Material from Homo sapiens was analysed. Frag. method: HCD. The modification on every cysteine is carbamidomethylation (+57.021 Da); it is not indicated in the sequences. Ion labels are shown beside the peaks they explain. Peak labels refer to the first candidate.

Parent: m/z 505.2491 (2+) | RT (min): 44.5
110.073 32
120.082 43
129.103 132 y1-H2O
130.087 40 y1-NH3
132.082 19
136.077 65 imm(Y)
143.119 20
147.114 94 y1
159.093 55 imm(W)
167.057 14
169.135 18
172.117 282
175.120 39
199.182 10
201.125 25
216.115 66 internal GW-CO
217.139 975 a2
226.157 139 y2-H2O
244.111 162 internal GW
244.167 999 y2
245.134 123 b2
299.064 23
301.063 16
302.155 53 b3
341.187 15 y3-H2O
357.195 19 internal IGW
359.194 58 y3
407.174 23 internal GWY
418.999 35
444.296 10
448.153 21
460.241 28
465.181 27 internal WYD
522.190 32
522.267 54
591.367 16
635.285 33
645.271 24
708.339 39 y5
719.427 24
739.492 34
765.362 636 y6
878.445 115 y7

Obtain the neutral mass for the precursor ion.
By the relation M = (m/z − 1.00728) × 2, M is 1008.484 Da.

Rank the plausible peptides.
MIGWYDPK
ID confidence: firm, 99%
Other contenders: none in contention